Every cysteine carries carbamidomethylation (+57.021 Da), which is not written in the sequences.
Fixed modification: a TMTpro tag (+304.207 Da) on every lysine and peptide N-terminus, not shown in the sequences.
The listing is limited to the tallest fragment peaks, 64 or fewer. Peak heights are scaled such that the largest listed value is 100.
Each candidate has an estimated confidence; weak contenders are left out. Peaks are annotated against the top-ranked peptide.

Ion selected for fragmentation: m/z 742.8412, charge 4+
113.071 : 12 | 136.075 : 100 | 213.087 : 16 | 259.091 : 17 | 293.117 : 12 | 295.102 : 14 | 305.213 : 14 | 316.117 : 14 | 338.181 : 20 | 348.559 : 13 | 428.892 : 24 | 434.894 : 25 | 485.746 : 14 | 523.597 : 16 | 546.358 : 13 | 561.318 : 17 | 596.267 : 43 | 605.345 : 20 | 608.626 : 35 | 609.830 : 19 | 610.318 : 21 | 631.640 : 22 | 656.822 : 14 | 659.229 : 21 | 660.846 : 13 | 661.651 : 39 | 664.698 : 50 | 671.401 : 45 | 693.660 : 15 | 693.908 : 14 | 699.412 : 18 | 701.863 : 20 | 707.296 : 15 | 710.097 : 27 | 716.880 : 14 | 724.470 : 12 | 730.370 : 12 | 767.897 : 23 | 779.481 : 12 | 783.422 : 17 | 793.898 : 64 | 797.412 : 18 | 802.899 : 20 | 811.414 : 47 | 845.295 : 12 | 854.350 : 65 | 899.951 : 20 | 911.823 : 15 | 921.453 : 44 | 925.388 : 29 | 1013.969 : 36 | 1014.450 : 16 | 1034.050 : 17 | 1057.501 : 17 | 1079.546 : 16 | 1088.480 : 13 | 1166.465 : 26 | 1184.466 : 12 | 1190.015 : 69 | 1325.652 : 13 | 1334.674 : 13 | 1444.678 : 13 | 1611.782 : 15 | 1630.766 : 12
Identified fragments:
| m/z | ion |
|---|---|
| 338.181 | y2 +YR |
| 596.267 | y4 +EE |
| 854.350 | y6 +EE |
| 925.388 | y7 +A |
| 1184.466 | y10 +GSD |
| 610.318 | b8(2+) |
| 660.846 | b9(2+) +T |
| 767.897 | b11(2+) +R[+0.9840]G |
| 811.414 | b12(2+) +S |
| 921.453 | b14(2+) +YG |
| 707.296 | y5-H2O |
| 1166.465 | y10-H2O |
| 699.412 | b4-NH3 |
| 802.899 | b12-NH3(2+) |
| 1013.969 | b16-NH3(2+) |
| 136.075 | Y immonium |
| 305.213 | whole tag |
Candidate: APSRPYQDTR[+0.9840]GSYGSDAEEEEYR
How sure: toss-up, 40%
Could also be: something else, toss-up, 60%
Neutral mass: 2967.336 Da

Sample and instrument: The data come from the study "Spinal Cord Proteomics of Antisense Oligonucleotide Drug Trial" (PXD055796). The specimen is from Homo sapiens. Sample conditions: run type: fraction series; material: spinal cord tissue; extract: high-pH reversed-phase peptide fraction; fraction: 25. Proteolytic enzyme: trypsin. Tandem mass spectra were obtained on Orbitrap Astral by means of HCD fragmentation.